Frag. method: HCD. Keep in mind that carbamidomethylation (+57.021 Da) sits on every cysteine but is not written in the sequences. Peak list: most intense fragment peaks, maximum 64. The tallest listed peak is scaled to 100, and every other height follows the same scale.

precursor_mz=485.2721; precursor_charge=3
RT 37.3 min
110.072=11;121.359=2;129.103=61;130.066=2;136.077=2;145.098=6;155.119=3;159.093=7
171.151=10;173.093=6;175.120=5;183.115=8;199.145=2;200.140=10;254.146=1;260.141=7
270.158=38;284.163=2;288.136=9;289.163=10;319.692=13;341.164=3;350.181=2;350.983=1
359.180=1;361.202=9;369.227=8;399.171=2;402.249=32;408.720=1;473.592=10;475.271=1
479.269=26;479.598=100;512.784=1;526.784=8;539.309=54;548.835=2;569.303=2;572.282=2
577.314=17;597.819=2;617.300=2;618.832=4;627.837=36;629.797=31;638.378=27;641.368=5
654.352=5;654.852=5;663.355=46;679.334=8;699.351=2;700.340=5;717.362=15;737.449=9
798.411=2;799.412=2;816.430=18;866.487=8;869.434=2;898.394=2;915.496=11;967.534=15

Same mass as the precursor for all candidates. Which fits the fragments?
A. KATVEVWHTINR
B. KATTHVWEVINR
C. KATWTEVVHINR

KATWTEVVHINR (C).

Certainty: 99%
Fragment matches: 110.072: immonium H, 145.098: int AT-CO, 159.093: immonium W, 171.151: int VV-CO, 173.093: int AT, 175.120: y1, 183.115: b2-NH3, 199.145: int VV, 200.140: b2, 260.141: int TW-CO, 270.158: y4^2, 284.163: b3-NH3, 288.136: int TW, 289.163: y2, 319.692: y5^2, 350.181: b6-H2O^2, 359.180: b6^2, 369.227: y6^2, 402.249: y3, 408.720: b7^2, 475.271: y8-H2O^2, 479.269: precursor-H2O^3, 479.598: precursor-NH3^3, 526.784: b9^2, 539.309: y4, 577.314: y9^2, 618.832: y10-H2O^2, 627.837: y10^2, 638.378: y5, 654.352: y11-H2O^2, 654.852: y11-H2O^2 M+1, 663.355: y11^2, 699.351: b6-H2O, 700.340: b6-NH3, 717.362: b6, 737.449: y6, 816.430: b7, 866.487: y7, 915.496: b8, 967.534: y8